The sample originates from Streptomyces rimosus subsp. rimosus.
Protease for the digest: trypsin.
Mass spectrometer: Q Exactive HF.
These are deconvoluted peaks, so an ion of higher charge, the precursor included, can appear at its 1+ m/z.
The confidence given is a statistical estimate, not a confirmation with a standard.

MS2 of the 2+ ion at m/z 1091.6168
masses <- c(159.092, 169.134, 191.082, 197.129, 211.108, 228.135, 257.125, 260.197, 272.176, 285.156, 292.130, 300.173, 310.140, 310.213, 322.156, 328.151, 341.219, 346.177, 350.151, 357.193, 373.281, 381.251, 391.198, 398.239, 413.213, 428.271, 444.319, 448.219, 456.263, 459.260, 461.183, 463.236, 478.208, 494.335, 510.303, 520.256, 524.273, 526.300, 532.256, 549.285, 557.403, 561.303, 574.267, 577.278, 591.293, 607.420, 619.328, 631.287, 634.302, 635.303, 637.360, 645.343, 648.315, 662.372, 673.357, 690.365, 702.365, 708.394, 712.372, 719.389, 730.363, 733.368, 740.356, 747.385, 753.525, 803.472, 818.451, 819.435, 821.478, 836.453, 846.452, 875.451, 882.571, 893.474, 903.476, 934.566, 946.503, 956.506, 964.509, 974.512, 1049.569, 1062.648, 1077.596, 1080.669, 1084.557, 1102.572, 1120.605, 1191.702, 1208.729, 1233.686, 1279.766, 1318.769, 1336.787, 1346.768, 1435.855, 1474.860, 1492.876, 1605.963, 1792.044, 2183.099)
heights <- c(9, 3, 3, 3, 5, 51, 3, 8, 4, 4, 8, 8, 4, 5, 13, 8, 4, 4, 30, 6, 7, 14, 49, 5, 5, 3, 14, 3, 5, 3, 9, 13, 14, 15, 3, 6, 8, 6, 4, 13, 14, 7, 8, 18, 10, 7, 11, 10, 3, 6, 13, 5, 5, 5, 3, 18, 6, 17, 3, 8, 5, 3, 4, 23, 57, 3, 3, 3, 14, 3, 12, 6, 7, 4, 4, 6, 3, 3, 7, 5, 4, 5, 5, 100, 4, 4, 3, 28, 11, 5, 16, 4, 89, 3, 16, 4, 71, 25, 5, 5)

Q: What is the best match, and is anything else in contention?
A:
#1 VQYWLGVGAQPTEPVLAILK - secure, 99%

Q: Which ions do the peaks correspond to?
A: W immonium = 159.092, PV-CO internal = 169.134, PV internal = 197.129, b2-NH3 = 211.108, b2 = 228.135, GAQ internal = 257.125, y2 = 260.197, WL-CO internal = 272.176, GVGA internal = 285.156, QY internal = 292.130, WL internal = 300.173, PTE-H2O internal = 310.140, PVL internal = 310.213, YW-CO internal = 322.156, PTE internal = 328.151, YW internal = 350.151, WLG internal = 357.193, y3 = 373.281, PVLA internal = 381.251, b3 = 391.198, y4 = 444.319, WLGV internal = 456.263, YWL internal = 463.236, QYW internal = 478.208, PVLAI internal = 494.335, YWLG internal = 520.256, PTEPV internal = 524.273, a4 = 549.285, y5 = 557.403, b4 = 577.278, QYWL internal = 591.293, PVLAIL internal = 607.420, PTEPVL internal = 637.360, a5 = 662.372, b5 = 690.365, a6 = 719.389, b6-NH3 = 730.363, b6 = 747.385, y7 = 753.525, b7 = 846.452, y8 = 882.571, b8 = 903.476, b9-H2O = 956.506, b9 = 974.512, y10-H2O = 1062.648, y10 = 1080.669, b10-H2O = 1084.557, b10 = 1102.572, y11-NH3 = 1191.702, y11 = 1208.729, y12 = 1279.766, y13-H2O = 1318.769, y13 = 1336.787, y14 = 1435.855, y15-H2O = 1474.860, y15 = 1492.876, y16 = 1605.963, y17 = 1792.044

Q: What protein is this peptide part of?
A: Small ribosomal subunit protein bS16 (rpsP, A0ABY3YXC1), residues 56 to 75.

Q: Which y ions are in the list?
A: y2, y3, y4, y5, y7, y8, y10, y11, y12, y13, y14, y15, y16 and y17.